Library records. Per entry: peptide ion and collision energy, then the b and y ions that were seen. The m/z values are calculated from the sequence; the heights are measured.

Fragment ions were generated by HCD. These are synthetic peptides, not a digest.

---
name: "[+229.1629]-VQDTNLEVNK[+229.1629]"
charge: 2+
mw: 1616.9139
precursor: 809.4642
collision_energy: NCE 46
productMz: [1128.610, 1046.604, 1029.541, 945.557, 900.499, 831.514, 787.415, 718.430, 673.372, 589.387, 572.324, 490.319, 473.282, 457.297, 376.276, 329.239]
rel: [200, 300, 1801, 300, 1700, 500, 6699, 1000, 2500, 2000, 10000, 3999, 1000, 4199, 4099, 9102]
ion: ["b8", "y7", "b7", "y6", "b6", "y5", "b5", "y4", "b4", "y3", "b3", "y2", "y6^2", "b2", "y1", "b1"]

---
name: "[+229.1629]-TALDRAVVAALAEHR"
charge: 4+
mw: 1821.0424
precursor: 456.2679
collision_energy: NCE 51
productMz: [1126.678, 1055.641, 956.573, 857.504, 786.467, 767.416, 696.379, 630.366, 625.342, 599.361, 563.843, 528.324, 515.339, 512.258, 478.790, 441.220, 429.256, 402.255, 393.737, 331.218, 313.174, 312.178, 256.632, 175.119, 156.593]
rel: [200, 200, 500, 100, 200, 200, 400, 3899, 900, 400, 2600, 4199, 3301, 5601, 5801, 2200, 4399, 2900, 10000, 1600, 1100, 8799, 300, 10000, 900]
ion: ["b9", "b8", "b7", "b6", "b5", "y7", "y6", "b4", "y5", "b10^2", "b9^2", "b8^2", "b3", "y4", "b7^2", "y3", "b6^2", "b2", "b5^2", "b1", "y5^2", "y2", "y4^2", "y1", "y2^2"]

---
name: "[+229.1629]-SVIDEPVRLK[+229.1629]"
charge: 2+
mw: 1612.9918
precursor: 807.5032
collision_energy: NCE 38
productMz: [1297.804, 1238.731, 1198.736, 1125.646, 1085.652, 970.625, 870.477, 841.582, 773.424, 649.406, 644.382, 619.869, 563.327, 543.329, 529.355, 489.360, 485.816, 421.295, 416.271, 376.276, 317.202]
rel: [1100, 200, 1400, 700, 1500, 7202, 200, 4800, 2800, 400, 10000, 400, 1200, 600, 2100, 3101, 6001, 2400, 5298, 5400, 5400]
ion: ["y9", "b9", "y8", "b8", "y7", "y6", "b6", "y5", "b5", "y9^2", "b4", "b9^2", "b8^2", "y7^2", "b3", "y2", "y6^2", "y5^2", "b2", "y1", "b1"]

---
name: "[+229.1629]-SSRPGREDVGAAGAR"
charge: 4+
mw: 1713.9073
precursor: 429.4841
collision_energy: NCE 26
productMz: [435.759, 424.228, 405.221, 404.234, 374.215, 372.198, 357.708, 333.856, 317.202, 303.178, 290.842, 280.671, 246.156, 223.130, 187.611, 175.119]
rel: [200, 600, 300, 400, 2400, 10000, 100, 300, 200, 1801, 400, 1801, 200, 100, 200, 1600]
ion: ["b6^2", "b10^3", "b9^3", "b2", "y4", "b8^3", "b5^2", "b7^3", "b1", "y3", "b6^3", "b3^2", "y2", "y5^2", "y4^2", "y1"]

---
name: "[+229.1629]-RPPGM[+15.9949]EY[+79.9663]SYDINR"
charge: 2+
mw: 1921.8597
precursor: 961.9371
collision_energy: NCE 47
productMz: [1139.441, 1010.398, 767.368, 680.336, 517.273, 402.246, 386.271, 289.162, 175.119]
rel: [300, 600, 600, 1200, 1300, 10000, 7100, 2100, 7998]
ion: ["y8", "y7", "y6", "y5", "y4", "y3", "b1", "y2", "y1"]

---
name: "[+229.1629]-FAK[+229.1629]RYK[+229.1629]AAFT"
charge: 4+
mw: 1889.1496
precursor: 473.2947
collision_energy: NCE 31
productMz: [591.038, 542.015, 505.313, 448.276, 403.270, 321.216, 267.134, 120.066]
rel: [100, 100, 200, 10000, 300, 300, 400, 500]
ion: ["b9^3", "b8^3", "y9^3", "b2", "b3^2", "b4^3", "y2", "y1"]

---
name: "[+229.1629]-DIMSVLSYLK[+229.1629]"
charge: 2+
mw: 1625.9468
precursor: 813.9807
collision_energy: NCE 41
productMz: [1282.764, 1251.686, 1169.680, 1138.602, 1038.640, 975.538, 951.608, 888.506, 852.539, 775.422, 739.455, 676.354, 652.423, 589.322, 585.344, 489.360, 458.281, 376.276, 345.197]
rel: [300, 200, 400, 200, 700, 1300, 500, 2300, 1801, 3301, 2700, 5601, 1700, 3701, 100, 2600, 4399, 4900, 10000]
ion: ["y9", "b9", "y8", "b8", "y7", "b7", "y6", "b6", "y5", "b5", "y4", "b4", "y3", "b3", "y8^2", "y2", "b2", "y1", "b1"]

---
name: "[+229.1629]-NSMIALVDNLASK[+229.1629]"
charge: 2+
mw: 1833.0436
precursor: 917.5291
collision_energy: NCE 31
productMz: [1490.845, 1458.782, 1403.813, 1371.750, 1300.713, 1272.772, 1187.629, 1159.688, 1088.651, 1073.586, 975.567, 958.559, 876.499, 859.491, 761.472, 746.407, 702.410, 675.370, 647.429, 562.286, 534.345, 463.308, 431.245, 376.276, 344.213]
rel: [1000, 600, 1100, 1300, 1500, 2300, 1500, 5698, 3701, 5898, 5801, 4800, 7300, 7998, 10000, 8901, 100, 9702, 1400, 8901, 5098, 7402, 4399, 4800, 4500]
ion: ["y12", "b12", "y11", "b11", "b10", "y10", "b9", "y9", "y8", "b8", "y7", "b7", "y6", "b6", "y5", "b5", "y11^2", "b4", "y4", "b3", "y3", "y2", "b2", "y1", "b1"]

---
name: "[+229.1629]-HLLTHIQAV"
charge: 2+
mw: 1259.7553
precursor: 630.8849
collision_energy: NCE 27
productMz: [944.588, 831.504, 694.445, 668.373, 593.397, 572.345, 567.325, 536.827, 480.313, 472.798, 430.266, 416.256, 367.229, 317.182, 118.086]
rel: [2000, 1801, 1000, 300, 700, 8799, 500, 10000, 300, 2900, 400, 3799, 200, 1400, 200]
ion: ["b6", "b5", "b4", "y6", "b3", "b8^2", "y5", "b7^2", "b2", "b6^2", "y4", "b5^2", "b1", "y3", "y1"]

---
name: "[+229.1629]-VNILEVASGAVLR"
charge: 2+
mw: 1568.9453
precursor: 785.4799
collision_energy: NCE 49
productMz: [1241.721, 1127.678, 1112.651, 1055.630, 1014.594, 968.598, 901.510, 897.561, 798.492, 772.468, 673.399, 669.450, 602.362, 556.366, 515.330, 458.309, 443.282, 387.271, 329.239, 288.203, 175.119]
rel: [500, 500, 300, 300, 1100, 600, 800, 1400, 7700, 1801, 900, 3601, 900, 6401, 900, 500, 10000, 600, 6099, 1200, 8198]
ion: ["y12", "y11", "b9", "b8", "y10", "b7", "y9", "b6", "b5", "y8", "y7", "b4", "y6", "b3", "y5", "y4", "b2", "y3", "b1", "y2", "y1"]

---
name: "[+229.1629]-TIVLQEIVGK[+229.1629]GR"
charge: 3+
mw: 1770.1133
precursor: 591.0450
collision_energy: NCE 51
productMz: [1327.826, 1228.757, 1115.673, 1026.640, 987.615, 913.556, 858.572, 784.513, 745.488, 656.454, 646.420, 614.882, 589.398, 558.340, 543.370, 444.302, 429.790, 373.248, 331.218, 323.714, 232.140, 175.119]
rel: [200, 500, 400, 100, 500, 800, 700, 1500, 1000, 3401, 1000, 200, 800, 100, 9902, 10000, 400, 200, 8101, 300, 900, 2500]
ion: ["y10", "y9", "y8", "b7", "y7", "b6", "y6", "b5", "y5", "b4", "y4", "y9^2", "y3", "y8^2", "b3", "b2", "y6^2", "y5^2", "b1", "y4^2", "y2", "y1"]

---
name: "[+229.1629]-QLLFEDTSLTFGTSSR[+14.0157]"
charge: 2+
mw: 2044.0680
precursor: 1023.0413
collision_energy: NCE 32
productMz: [1687.854, 1574.770, 1461.686, 1377.746, 1314.617, 1276.699, 1185.575, 1163.615, 1076.583, 1070.548, 975.535, 969.500, 860.508, 769.384, 731.465, 668.336, 584.397, 521.268, 471.313, 358.229, 276.167, 189.135]
rel: [3000, 3301, 4600, 1600, 3000, 1400, 2700, 1100, 1200, 7202, 5200, 1899, 3000, 1400, 3799, 1100, 8999, 1300, 8999, 10000, 700, 5000]
ion: ["y15", "y14", "y13", "b10", "y12", "b9", "y11", "b8", "b7", "y10", "b6", "y9", "b5", "y7", "b4", "y6", "b3", "y5", "b2", "b1", "y2", "y1"]

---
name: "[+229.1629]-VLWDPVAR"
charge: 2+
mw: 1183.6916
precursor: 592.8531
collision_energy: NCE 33
productMz: [1010.587, 939.550, 856.468, 743.429, 628.402, 442.277, 329.239, 246.156, 175.119]
rel: [100, 200, 400, 6001, 300, 10000, 1200, 100, 1100]
ion: ["b7", "b6", "y7", "b4", "b3", "y4", "b1", "y2", "y1"]

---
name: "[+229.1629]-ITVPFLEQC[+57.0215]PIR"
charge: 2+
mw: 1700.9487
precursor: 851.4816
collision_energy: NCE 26
productMz: [1527.844, 1359.709, 1317.707, 1258.661, 1159.593, 1157.677, 1062.540, 1029.618, 915.472, 900.576, 802.388, 787.492, 673.345, 640.423, 580.300, 545.286, 543.370, 444.302, 385.256, 343.254, 175.119]
rel: [400, 4500, 800, 1300, 9600, 400, 300, 1700, 300, 700, 500, 500, 2000, 100, 300, 400, 10000, 3101, 400, 5601, 900]
ion: ["b11", "y11", "b9", "y10", "y9", "b8", "y8", "b7", "y7", "b6", "y6", "b5", "y5", "b4", "y9^2", "y4", "b3", "b2", "y3", "b1", "y1"]